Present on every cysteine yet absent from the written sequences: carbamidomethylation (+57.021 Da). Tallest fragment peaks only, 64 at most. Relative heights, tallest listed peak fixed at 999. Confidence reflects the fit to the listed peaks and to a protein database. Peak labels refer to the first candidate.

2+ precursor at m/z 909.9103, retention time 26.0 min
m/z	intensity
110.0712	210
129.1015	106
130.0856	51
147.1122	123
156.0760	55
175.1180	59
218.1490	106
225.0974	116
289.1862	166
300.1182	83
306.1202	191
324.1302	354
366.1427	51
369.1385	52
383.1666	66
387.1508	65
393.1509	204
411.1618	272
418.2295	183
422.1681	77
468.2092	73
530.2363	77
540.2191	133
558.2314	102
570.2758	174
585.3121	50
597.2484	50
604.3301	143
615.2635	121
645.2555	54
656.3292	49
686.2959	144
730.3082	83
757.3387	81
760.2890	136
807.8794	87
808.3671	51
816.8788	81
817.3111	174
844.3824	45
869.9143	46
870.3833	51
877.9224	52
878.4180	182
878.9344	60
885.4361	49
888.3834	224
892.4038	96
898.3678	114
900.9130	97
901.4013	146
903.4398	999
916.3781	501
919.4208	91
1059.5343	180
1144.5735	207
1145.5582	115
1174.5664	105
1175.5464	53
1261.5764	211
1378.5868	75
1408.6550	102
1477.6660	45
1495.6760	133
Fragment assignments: 147.1122 y1 +K, 218.1490 y2 +A, 289.1862 y3 +A, 418.2295 y4 +E, 604.3301 y6 +SV, 903.4398 y9 +PSD, 1059.5343 y11 +GV, 1174.5664 y12 +D, 1261.5764 y13 +S, 1408.6550 y14 +F, 1495.6760 y15 +S, 816.8788 y16 2+ +H, 324.1302 b3 +ADH, 411.1618 b4 +S, 558.2314 b5 +F, 645.2555 b6 +S, 760.2890 b7 +D, 817.3111 b8 +G, 916.3781 b9 +V, 129.1015 y1-H2O, 130.0856 y1-NH3, 885.4361 y9-H2O, 1477.6660 y15-H2O, 807.8794 y16-H2O 2+, 808.3671 y16-NH3 2+, 306.1202 b3-H2O, 393.1509 b4-H2O, 540.2191 b5-H2O, 898.3678 b9-H2O, 383.1666 a4, 530.2363 a5, 888.3834 a9, 900.9130 precursor-H2O 2+, 901.4013 precursor-NH3 2+, 225.0974 int(HS), 300.1182 int(PSD), 387.1508 int(PSDS), 615.2635 int(PSDSVE), 110.0712 imm(H)
Top candidate: ADHSFSDGVPSDSVEAAK (confident, 99%)
Modifications: none
Neutral mass: 1817.806 Da
Stretches of unproven order: A1-D2, P10-D12, S13-V14

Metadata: Experimental condition: run type: standard. Peptides were fragmented with HCD. These are synthetic peptides, not a digest.